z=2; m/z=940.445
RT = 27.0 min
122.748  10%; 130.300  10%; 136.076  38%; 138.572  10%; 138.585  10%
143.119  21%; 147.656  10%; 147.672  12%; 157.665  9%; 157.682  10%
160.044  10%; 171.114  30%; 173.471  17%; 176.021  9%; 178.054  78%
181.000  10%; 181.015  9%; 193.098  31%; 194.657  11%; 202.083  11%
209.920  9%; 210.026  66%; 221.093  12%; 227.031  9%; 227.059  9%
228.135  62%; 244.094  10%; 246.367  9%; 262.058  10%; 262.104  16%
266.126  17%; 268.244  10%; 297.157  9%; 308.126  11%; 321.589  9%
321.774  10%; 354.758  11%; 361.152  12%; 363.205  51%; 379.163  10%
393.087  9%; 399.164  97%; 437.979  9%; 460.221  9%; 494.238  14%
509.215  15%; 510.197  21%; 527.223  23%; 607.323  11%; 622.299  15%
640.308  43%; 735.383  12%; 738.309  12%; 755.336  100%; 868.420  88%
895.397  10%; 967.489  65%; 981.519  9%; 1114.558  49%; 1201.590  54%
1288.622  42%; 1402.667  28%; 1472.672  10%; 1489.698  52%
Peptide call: VAGYSNSSFVIDLQHQD, confident, 99%
Intensity explained: 67%; Backbone bonds with an ion: 14 of 16; Protein match: S-layer protein (KsCSTR_09970, A0A6G7GLF5); Position in protein: 563-579; Precursor neutral mass: 1878.875 Da; Order not fixed by the main ion series: V1-A2, Q16-D17
Peak annotations:
755.336 y6
399.164 y3
868.420 y7
967.489 y8
228.135 b3
1201.590 y10
1489.698 y13
1114.558 y9
640.308 y5
1288.622 y11
136.076 imm. Y
193.098 internal GY-CO
171.114 b2
1402.667 y12
527.223 y4
143.119 a2
510.197 y4-NH3
266.126 internal QH
262.104 y2
622.299 y5-H2O
509.215 y4-H2O
494.238 internal DLQH
738.309 y6-NH3
221.093 internal GY
202.083 internal SN
308.126 internal GYS
379.163 internal AGYS
1472.672 y13-NH3
895.397 b9-H2O
244.094 y2-H2O
460.221 b5-H2O

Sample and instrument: Organism: Candidatus Kuenenia stuttgartensis. Sample conditions: run type: fraction series; strain: CSTR1; material: cell extract; extract: size exclusion fraction F4 (0.5 mL); fraction: F4. Enzyme: trypsin. The measurements used Orbitrap Fusion as the mass spectrometer and HCD for fragmentation.